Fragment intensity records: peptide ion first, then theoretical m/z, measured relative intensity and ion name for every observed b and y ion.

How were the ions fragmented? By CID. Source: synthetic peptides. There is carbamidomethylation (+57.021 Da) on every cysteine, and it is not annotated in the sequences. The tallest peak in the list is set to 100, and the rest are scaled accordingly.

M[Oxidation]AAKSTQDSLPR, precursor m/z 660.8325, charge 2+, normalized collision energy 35
219.080 13 b2
272.172 16 y2
290.117 18 b3
303.649 1 b6^2
385.256 4 y3
418.212 4 b4
425.192 1 b8^2
452.230 1 y8^2
468.708 1 b9^2
472.288 79 y4
505.244 8 b5
516.278 21 y9^2
525.250 3 b10^2
551.796 30 y10^2
573.777 2 b11^2
587.315 20 y5
606.292 8 b6
715.373 12 y6
734.350 3 b7
816.421 30 y7
849.377 43 b8
903.453 100 y8
936.409 1 b9
1031.548 31 y9
1049.493 9 b10
1102.585 9 y10
1146.546 2 b11
1173.622 3 y11

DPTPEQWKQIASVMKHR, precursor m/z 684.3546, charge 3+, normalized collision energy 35
213.087 1 b2
286.160 1 y4^2
312.178 5 y2
314.135 5 b3
335.694 1 y5^2
379.211 2 y6^2
411.187 1 b4
414.729 2 y7^2
440.273 3 y3
471.271 2 y8^2
535.300 3 y9^2
540.230 2 b5
571.313 14 y4
599.348 8 y10^2
612.306 4 b10^2
647.825 7 b11^2
668.289 4 b6
670.382 8 y5
691.341 1 b12^2
692.388 3 y11^2
740.875 2 b13^2
756.417 8 y12^2
757.414 11 y6
806.395 3 b14^2
820.938 5 y13^2
828.451 9 y7
854.368 2 b7
869.464 100 y14^2
870.443 29 b15^2
919.988 13 y15^2
938.972 2 b16^2
941.535 3 y8
968.515 1 y16^2
982.463 2 b8
1069.594 2 y9
1110.521 1 b9
1197.688 1 y10
1223.605 1 b10
1294.643 1 b11
1381.675 1 b12
1383.768 1 y11
1480.743 1 b13
1611.784 1 b14

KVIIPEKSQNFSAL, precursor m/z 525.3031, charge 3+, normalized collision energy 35
171.131 1 b3^2
203.139 19 y2
228.171 1 b2
276.199 1 b5^2
290.171 2 y3
340.721 1 b6^2
341.255 1 b3
404.768 1 b7^2
437.239 4 y4
448.284 1 b8^2
454.339 7 b4
512.259 5 y9^2
512.313 5 b9^2
551.282 2 y5
551.392 2 b5
560.785 1 y10^2
569.335 8 b10^2
617.327 1 y11^2
642.869 14 b11^2
673.869 1 y12^2
679.341 1 y6
680.434 2 b6
686.385 38 b12^2
721.904 100 b13^2
723.404 34 y13^2
766.373 1 y7
808.529 1 b7
894.468 1 y8
895.561 1 b8
1120.563 1 y10
1233.647 1 y11

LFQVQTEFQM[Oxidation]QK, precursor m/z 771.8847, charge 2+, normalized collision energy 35
261.160 6 b2
275.171 4 y2
389.218 43 b3
422.207 40 y3
464.216 1 y7^2
488.287 28 b4
528.245 3 y8^2
550.265 34 y4
577.779 2 y9^2
616.345 30 b5
641.808 55 y10^2
697.334 71 y5
715.343 12 y11^2
717.393 18 b6
826.376 43 y6
846.436 23 b7
927.424 100 y7
993.504 23 b8
1055.483 83 y8
1121.563 29 b9
1154.551 56 y9
1268.598 9 b10
1282.610 11 y10
1396.657 11 b11

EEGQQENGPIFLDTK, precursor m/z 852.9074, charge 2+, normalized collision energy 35
248.160 8 y2
259.092 1 b2
316.114 1 b3
363.187 29 y3
417.242 1 y7^2
444.173 3 b4
476.271 35 y4
567.295 1 y10^2
572.231 4 b5
623.340 100 y5
631.325 5 y11^2
695.354 3 y12^2
701.274 7 b6
723.865 19 y13^2
736.424 2 y6
788.386 2 y14^2
815.317 9 b7
833.477 26 y7
872.338 4 b8
890.498 60 y8
1004.541 60 y9
1082.475 18 b10
1133.584 43 y10
1229.543 10 b11
1261.642 20 y11
1342.627 15 b12
1389.701 1 y12
1446.722 3 y13
1457.654 20 b13
1558.702 3 b14

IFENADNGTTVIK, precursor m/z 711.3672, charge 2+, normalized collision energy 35
260.197 4 y2
261.160 5 b2
359.265 2 y3
390.202 3 b3
424.230 1 y8^2
460.313 5 y4
504.245 2 b4
516.770 1 y10^2
561.361 2 y5
575.282 6 b5
581.291 6 y11^2
618.382 9 y6
654.825 100 y12^2
690.309 4 b6
732.425 12 y7
804.352 5 b7
847.452 26 y8
861.374 1 b8
918.489 9 y9
962.421 1 b9
1032.532 16 y10
1063.469 1 b10
1161.575 18 y11
1162.537 8 b11
1275.622 5 b12
1308.643 2 y12

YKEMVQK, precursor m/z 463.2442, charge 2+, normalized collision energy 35
147.113 11 y1
253.144 1 y4^2
275.171 15 y2
292.166 23 b2
317.665 2 y5^2
326.162 2 b5^2
374.240 11 y3
381.713 16 y6^2
390.191 10 b6^2
421.208 15 b3
505.280 15 y4
552.249 6 b4
634.323 100 y5
651.317 12 b5
762.418 10 y6
779.376 14 b6

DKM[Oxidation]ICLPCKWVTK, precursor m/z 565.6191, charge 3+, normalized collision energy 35
174.118 1 y3^2
196.086 1 b3^2
244.129 8 b2
248.160 5 y2
267.158 1 y4^2
331.205 2 y5^2
332.643 4 b5^2
347.229 2 y3
389.185 3 b6^2
391.165 4 b3
411.221 3 y6^2
437.712 3 b7^2
459.747 29 y7^2
504.249 8 b4
516.289 9 y8^2
533.308 21 y4
581.775 2 b9^2
596.304 15 y9^2
652.846 26 y10^2
661.403 9 y5
664.279 12 b5
724.348 11 b11^2
726.364 100 y11^2
774.872 11 b12^2
777.363 12 b6
790.411 3 y12^2
821.434 6 y6
874.416 1 b7
918.487 29 y7
1031.571 3 y8
1034.447 1 b8
1162.542 1 b9
1191.601 1 y9
1304.685 1 y10
1348.621 1 b10